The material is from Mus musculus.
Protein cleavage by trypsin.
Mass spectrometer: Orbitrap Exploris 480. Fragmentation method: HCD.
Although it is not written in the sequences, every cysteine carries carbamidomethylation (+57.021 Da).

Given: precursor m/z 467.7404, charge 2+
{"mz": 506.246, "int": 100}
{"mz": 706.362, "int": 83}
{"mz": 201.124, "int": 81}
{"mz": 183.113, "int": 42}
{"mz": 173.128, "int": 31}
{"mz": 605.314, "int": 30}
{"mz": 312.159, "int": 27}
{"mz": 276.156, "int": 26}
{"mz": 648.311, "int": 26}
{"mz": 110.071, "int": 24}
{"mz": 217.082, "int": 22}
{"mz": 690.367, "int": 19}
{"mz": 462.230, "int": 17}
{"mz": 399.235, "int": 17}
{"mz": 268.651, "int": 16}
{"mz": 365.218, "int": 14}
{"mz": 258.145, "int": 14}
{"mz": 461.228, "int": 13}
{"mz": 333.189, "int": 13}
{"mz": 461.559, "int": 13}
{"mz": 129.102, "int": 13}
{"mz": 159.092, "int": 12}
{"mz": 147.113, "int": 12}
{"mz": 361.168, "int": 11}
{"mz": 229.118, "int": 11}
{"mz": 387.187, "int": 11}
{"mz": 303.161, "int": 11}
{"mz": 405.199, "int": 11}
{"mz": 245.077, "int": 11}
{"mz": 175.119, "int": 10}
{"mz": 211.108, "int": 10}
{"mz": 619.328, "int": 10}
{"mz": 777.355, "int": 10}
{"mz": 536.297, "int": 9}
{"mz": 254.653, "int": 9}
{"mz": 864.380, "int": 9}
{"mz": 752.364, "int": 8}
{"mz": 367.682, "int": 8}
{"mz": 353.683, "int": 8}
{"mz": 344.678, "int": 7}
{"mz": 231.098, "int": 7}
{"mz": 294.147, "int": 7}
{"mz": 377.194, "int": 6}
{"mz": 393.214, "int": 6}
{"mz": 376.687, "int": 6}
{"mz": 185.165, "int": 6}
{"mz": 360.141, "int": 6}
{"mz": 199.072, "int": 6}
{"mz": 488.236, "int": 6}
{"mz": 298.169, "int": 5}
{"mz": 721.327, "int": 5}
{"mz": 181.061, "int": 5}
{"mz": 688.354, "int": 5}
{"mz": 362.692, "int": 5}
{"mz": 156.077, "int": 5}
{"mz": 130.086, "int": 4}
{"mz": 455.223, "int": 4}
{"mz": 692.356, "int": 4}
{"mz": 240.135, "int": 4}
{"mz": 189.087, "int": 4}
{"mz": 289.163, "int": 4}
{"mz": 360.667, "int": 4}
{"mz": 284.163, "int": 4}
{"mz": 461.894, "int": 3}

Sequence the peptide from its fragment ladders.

From precursor m/z 467.7404 and charge 2+, the neutral mass comes to 933.466 Da.

y series, read from the C-terminus, starting from water plus a proton (19.018):
y1 147.113: +128.095 = K
y2 276.156: +129.043 = E
y3 405.199: +129.043 = E
y4 506.246: +101.047 = T
y5 605.314: +99.068 = V
y6 706.362: +101.048 = T
MH+ minus the last y ion: 228.11 = tentatively D + L/I, or E + V, or M + P, order unknown

Reading, N- to C-terminus: {228.11}TVTEEK (unresolved stretches are given as masses).

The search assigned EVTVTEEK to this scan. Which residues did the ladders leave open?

The gap of 228.11 is EV, calculated 228.111.
Total: 933.465 Da calculated, 933.466 Da from the precursor.

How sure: high
Matched peaks: 147.11: y1 | 276.16: y2 | 405.20: y3 | 506.25: y4 | 605.31: y5 | 303.16: y5(2+) | 706.36: y6 | 353.68: y6(2+) | 229.12: b2 | 129.10: y1-18 | 130.09: y1-17 | 258.15: y2-18 | 387.19: y3-18 | 488.24: y4-18 | 688.35: y6-18 | 344.68: y6-18(2+) | 211.11: b2-18 | 312.16: b3-18 | 201.12: a2 | 231.10: int(TE) | 360.14: int(TEE)
Another precursor seems to contribute: RLEHSEWESAR/3 at m/z 467.23, with 175.12: y1 | 333.19: y3 | 399.24: b3 | 462.23: y4 | 536.30: b4 | 648.31: y5 | 752.36: b6 | 777.36: y6 | 864.38: y7